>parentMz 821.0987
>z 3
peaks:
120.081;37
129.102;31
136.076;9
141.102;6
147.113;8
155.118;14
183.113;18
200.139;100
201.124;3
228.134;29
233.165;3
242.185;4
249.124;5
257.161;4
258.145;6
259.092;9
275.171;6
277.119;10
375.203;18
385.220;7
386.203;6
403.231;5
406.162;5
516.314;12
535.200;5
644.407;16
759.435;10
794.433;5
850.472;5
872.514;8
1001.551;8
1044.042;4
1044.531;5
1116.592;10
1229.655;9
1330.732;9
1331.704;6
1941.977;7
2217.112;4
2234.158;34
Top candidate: NLFEEELKQTLDELDKLQQK
Probability correct: 99%
Modifications: none
Molecular formula: C108H177N27O38
Error: -0.2 ppm
Intensity explained: 85%
Protein: Hyaluronan mediated motility receptor (HMMR, O75330)
Residues: 372-391
Measured neutral mass: 2460.274 Da
Residues the ladder does not order: N1-L2, L7-Q9
Fragment ions: 120.081 [Imm-F], 129.102 [y(1)-18], 147.113 [y(1)], 200.139 [a(2)], 228.134 [b(2)], 242.185 [LK internal], 249.124 [FE-28 internal], 257.161 [y(2)-18], 258.145 [y(2)-17], 259.092 [EE internal], 275.171 [y(2)], 277.119 [FE internal], 375.203 [b(3)], 385.220 [y(3)-18], 386.203 [y(3)-17], 403.231 [y(3)], 406.162 [FEE internal], 516.314 [y(4)], 535.200 [FEEE internal], 644.407 [y(5)], 759.435 [y(6)], 850.472 [y(14)^2+], 872.514 [y(7)], 1001.551 [y(8)], 1044.042 [y(17)^2+], 1116.592 [y(9)], 1229.655 [y(10)], 1330.732 [y(11)], 2217.112 [y(18)-17], 2234.158 [y(18)]

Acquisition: The sample is from Homo sapiens. The sample: strain: MCF7; material: whole cell lysate; extract: affinity pull-down on immobilised UNC0965 (biotinylated UNC0638). The peptides result from digestion with trypsin. Analysis was carried out on Q Exactive. Where isotope peaks gave a fragment's charge, it was converted to its singly charged m/z.